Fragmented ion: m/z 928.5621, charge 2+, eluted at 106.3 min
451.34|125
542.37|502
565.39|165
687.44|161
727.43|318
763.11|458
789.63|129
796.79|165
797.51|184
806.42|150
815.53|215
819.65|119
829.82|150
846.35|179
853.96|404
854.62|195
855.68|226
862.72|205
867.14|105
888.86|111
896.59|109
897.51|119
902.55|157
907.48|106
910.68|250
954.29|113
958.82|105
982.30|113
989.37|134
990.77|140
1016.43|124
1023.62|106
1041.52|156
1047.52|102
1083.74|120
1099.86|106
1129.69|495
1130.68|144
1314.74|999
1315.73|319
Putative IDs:
1) (+304.21)-VAVLGASGGIGQPLSLL (90%)
PTMs: a TMTpro tag on the N-terminus
Elemental formula: C78[13C]7H147N19[15N]2O24
Error: -0.4 ppm
Matched intensity: 47%
Bonds covered: 6 of 16
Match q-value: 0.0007
From protein: Malate dehydrogenase, mitochondrial (MDH2, P40926)
Organism: Homo sapiens
Observed mass: 1855.110 Da
Order not fixed by the main ion series: V1-L4, G5-A6, G9-I10, G11-Q12, P13-L17
What each peak is:
1314.74: b12
542.37: y5
1129.69: b10
1315.73: b12+i
727.43: y7
815.53: b6
797.51: b6-H2O
687.44: b4
902.55: b7
1041.52: y11
1130.68: b10+i
897.51: y9
1023.62: y11-H2O

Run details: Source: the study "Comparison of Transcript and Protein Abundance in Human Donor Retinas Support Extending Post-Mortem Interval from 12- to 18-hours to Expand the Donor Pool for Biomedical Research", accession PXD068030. Organism: Homo sapiens. Conditions of this sample: material: retina (macular punch inferior to fovea); mixed in multiplex: post-mortem interval 12 h and 18 h, 7 donors; fraction: high pH fraction 31% acetonitrile. Digestion of the proteins employed trypsin. For these measurements the instrument was Orbitrap Eclipse and fragmentation was done by CID. The fragment scans are low resolution (about ±0.5 m/z).